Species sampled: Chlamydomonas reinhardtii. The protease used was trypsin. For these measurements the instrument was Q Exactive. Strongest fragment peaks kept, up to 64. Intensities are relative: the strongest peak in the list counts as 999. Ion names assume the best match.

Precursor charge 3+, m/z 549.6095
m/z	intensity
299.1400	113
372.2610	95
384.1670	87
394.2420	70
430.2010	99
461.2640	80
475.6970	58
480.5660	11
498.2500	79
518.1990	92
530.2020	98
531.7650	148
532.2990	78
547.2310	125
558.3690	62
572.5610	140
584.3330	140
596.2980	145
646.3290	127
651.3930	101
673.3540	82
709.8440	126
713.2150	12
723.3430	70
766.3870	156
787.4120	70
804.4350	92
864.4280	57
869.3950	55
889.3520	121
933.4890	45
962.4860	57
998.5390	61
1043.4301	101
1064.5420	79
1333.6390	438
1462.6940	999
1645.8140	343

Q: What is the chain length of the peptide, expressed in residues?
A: 15 residues long.

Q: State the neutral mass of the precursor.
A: Evaluating 3 × (m/z − 1.00728) gives 1645.807 Da.

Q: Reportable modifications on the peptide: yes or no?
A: None to report.

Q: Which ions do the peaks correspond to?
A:
558.3690,y5
804.4350,y7
933.4890,y8
531.7650,y9++
596.2980,y10++
1333.6390,y12
1462.6940,y13
787.4120,y7-NH3
723.3430,y13-NH3++

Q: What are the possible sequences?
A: AIEAAEEEMDAALKR 0.99

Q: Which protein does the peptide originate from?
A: Uncharacterized protein (CHLRE_10g461350v5, A0A2K3DBW7), residues 48 to 62.

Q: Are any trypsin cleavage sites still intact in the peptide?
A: Yes, 1: after K14.